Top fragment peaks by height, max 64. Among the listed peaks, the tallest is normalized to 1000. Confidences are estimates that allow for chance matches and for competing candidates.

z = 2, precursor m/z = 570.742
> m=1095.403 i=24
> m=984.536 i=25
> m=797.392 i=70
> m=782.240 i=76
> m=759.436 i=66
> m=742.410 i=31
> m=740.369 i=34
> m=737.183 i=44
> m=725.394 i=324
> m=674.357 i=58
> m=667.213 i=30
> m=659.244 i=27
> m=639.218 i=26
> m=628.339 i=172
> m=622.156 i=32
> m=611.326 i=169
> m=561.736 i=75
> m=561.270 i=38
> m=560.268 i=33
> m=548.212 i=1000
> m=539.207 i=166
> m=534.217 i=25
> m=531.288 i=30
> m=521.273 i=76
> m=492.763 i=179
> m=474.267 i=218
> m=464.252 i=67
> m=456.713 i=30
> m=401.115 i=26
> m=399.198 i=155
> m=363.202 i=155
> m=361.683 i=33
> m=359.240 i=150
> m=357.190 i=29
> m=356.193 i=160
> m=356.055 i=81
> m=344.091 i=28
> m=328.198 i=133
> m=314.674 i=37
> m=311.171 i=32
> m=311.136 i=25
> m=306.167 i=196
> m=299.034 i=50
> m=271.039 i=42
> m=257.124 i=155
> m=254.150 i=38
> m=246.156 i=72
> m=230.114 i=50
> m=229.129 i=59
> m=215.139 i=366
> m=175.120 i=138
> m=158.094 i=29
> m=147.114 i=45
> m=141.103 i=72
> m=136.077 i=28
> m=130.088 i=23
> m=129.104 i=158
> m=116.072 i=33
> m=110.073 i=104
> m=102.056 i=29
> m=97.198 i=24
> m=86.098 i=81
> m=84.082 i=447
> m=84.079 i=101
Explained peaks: y1 = 175.12, y2 = 246.16, y3 = 359.24, y4 = 474.27, y5 = 611.33, y5++ = 306.17, y6 = 740.37, y7 = 797.39, y7++ = 399.20, y8++ = 456.71, b2 = 344.09, b3 = 401.12, b5 = 667.21, b6 = 782.24, y1-NH3 = 158.09, y2-NH3 = 229.13, y6-H2O++ = 361.68, a5 = 639.22, precursor-H2O++ = 561.74, imm(L/I) = 86.10, imm(E) = 102.06, imm(H) = 110.07
Proposed sequence: C(nem)DGEHDLAR (0.99)
Elemental formula: C45H69N15O18S
Monoisotopic mass: 1139.4666 Da
Source protein: Fructose-bisphosphate aldolase 2 (aldo-2, P46563)
Termini: one end was not made by the enzyme
Residues the ladder does not order: none

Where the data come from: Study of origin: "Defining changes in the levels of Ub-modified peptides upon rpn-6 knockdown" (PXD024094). The biological material was derived from Caenorhabditis elegans. Study of how proteasome loss changes ubiquitinated peptides in young adult Caenorhabditis elegans. Day-5 adult worms were fed control vector RNAi or rpn-6 RNAi, and diGly-modified peptides were enriched and quantified label-free. Sample conditions: material: whole worms; genotype: wild type; time: day 5 of adulthood; extract: diGly (K-ε-GG) peptide enrichment; treatment: vector RNAi (control). The proteins had been digested by trypsin. Instrument = Q Exactive HF; fragmentation = HCD.